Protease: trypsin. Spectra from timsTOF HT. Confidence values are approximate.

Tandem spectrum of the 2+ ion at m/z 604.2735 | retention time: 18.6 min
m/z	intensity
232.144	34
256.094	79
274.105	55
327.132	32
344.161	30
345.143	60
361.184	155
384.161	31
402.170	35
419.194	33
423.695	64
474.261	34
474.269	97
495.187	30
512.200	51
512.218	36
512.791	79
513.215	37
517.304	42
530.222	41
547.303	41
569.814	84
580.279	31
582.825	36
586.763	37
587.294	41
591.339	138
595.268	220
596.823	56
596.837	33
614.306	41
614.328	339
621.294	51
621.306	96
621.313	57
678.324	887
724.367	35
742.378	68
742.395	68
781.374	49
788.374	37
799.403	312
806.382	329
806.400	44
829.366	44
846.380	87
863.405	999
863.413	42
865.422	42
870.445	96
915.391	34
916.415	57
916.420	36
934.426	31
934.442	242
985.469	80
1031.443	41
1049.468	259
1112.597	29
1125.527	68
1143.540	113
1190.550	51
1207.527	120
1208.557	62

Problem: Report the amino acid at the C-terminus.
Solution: It is arginine (R).

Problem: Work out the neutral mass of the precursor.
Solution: Neutral mass: 1206.532 Da; formula: (m/z − 1.00728) × 2.

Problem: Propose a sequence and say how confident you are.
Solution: GTN[Deamidated]AGQGM[Oxidation]LEGR
Estimated confidence: 99%

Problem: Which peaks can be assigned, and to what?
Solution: 232.144 is y2+, 256.094 is b3-H2O+, 274.105 is b3+, 327.132 is b4-H2O+, 344.161 is y3-NH3+, 345.143 is b4+, 361.184 is y3+, 402.170 is b5+, 423.695 is y8-NH3++, 474.269 is y4+, 512.218 is b6-H2O+, 530.222 is b6+, 595.268 is parent-H2O++, 614.328 is y6-CH4SO+, 621.306 is y5+, 678.324 is y6+, 788.374 is y7-H2O+, 799.403 is y8-CH4SO+, 806.382 is y7+, 829.366 is b9-H2O+, 846.380 is y8-NH3+, 863.405 is y8+, 870.445 is y9-CH4SO+, 916.420 is y9-H2O+, 934.442 is y9+, 985.469 is y10-CH4SO+, 1049.468 is y10+

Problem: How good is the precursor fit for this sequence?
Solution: The calculated m/z equals 604.2722; accordingly, the error equals +2.1 ppm.

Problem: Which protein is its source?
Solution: Fibrobacter succinogenes major paralogous domain-containing protein (D1632_03365, A0A3M7LE72), residues 396 to 407.

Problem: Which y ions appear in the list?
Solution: y2, y3, y4, y5, y6, y7, y8, y9 and y10.